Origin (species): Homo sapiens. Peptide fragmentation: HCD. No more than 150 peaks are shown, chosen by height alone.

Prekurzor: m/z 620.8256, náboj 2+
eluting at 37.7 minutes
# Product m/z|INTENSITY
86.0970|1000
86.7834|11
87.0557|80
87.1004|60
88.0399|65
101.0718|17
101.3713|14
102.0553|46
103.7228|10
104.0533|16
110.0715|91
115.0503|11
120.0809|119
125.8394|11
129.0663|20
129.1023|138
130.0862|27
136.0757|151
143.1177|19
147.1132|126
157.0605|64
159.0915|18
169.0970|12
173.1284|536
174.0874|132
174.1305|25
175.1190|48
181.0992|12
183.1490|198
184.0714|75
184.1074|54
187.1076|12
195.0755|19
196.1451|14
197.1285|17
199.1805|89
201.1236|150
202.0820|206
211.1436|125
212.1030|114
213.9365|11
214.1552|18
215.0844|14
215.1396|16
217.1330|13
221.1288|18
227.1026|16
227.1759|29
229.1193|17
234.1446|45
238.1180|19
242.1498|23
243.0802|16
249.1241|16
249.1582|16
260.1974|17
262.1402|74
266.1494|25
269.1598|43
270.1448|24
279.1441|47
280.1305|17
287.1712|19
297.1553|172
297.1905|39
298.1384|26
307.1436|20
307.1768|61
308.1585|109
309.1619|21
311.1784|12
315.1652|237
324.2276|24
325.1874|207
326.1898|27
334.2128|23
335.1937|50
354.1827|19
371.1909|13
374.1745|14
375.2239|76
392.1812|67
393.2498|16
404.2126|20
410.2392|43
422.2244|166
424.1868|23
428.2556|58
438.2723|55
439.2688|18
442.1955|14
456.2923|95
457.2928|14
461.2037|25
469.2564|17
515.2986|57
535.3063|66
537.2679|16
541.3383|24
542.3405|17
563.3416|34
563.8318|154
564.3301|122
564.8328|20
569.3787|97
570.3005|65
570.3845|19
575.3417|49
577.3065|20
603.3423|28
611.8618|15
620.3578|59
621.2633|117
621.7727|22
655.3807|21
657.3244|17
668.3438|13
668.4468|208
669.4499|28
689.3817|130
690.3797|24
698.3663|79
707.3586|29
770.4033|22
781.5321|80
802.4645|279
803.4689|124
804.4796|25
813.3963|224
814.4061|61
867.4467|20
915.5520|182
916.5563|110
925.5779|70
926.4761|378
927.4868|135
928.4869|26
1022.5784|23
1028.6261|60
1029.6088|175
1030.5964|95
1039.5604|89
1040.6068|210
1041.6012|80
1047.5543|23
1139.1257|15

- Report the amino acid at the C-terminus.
  It is lysine (K).

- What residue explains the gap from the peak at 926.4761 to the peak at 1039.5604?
  The interval measures 113.0843 and matches leucine or isoleucine (L/I), residue mass 113.0841.

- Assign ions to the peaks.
  - 147.11: y1
- 234.14: y2
- 335.19: y3
- 422.22: y4
- 535.31: y5
- 698.37: y6
- 813.40: y7
- 926.48: y8
- 1039.56: y9
- 202.08: b2
- 315.17: b3
- 428.26: b4
- 129.10: y1-H2O
- 130.09: y1-NH3
- 404.21: y4-H2O
- 184.07: b2-H2O
- 297.16: b3-H2O
- 298.14: b3-NH3
- 410.24: b4-H2O
- 87.06: a1
- 174.09: a2
- 287.17: a3
- 392.18: int(LDY)
- 86.10: immonium L/I
- 88.04: immonium D
- 136.08: immonium Y
- 87.10: immonium L/I iso1
- 814.41: y7 iso1
- 927.49: y8 iso1
- 928.49: y8 iso2

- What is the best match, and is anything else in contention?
  NSILDYISTSK
Est. probability: 99%
Other contenders: -

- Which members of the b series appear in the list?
  b2, b3 and b4.

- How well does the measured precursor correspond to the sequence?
  Error in ppm: +1.6 (calculated m/z 620.8246).

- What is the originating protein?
  COP9 signalosome complex subunit 2 (COPS2, P61201), residues 113 to 123.

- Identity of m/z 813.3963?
  The signal at m/z 813.3963 corresponds to y7, namely the last 7 residues (DYISTSK), charge 1+.